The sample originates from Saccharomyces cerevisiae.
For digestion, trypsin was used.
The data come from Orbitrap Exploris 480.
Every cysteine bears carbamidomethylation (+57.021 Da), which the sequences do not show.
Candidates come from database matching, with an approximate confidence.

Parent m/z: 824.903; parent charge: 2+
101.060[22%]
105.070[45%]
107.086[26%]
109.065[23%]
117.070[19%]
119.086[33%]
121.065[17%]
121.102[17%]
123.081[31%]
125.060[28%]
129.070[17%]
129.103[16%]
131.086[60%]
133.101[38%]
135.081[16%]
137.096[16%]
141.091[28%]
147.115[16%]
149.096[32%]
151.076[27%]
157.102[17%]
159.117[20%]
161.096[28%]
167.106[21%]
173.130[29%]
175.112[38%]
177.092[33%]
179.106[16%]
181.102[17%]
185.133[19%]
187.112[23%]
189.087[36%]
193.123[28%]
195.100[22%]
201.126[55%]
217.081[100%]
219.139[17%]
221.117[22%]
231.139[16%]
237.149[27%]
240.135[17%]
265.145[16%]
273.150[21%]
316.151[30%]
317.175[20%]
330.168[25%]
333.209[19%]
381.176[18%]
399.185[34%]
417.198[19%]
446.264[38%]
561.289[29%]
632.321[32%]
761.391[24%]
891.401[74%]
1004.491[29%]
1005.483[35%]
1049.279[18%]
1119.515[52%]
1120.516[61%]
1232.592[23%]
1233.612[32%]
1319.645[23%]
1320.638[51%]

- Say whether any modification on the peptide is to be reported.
  Yes, the peptide carries deamidation on N12.

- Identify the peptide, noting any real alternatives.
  {"SEISLDLGSDAN[+0.9840]GLEK": "99%"}

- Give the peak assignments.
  {"y1-H2O": 129.10, "y1": 147.12, "a2": 189.09, "b2": 217.08, "internal SLD": 316.15, "b3": 330.17, "b4-H2O": 399.19, "b4": 417.20, "y4": 446.26, "y5": 561.29, "y6": 632.32, "y9": 891.40, "y10": 1004.49, "y11": 1119.52, "y11 iso1": 1120.52, "y12": 1232.59, "y13": 1319.65}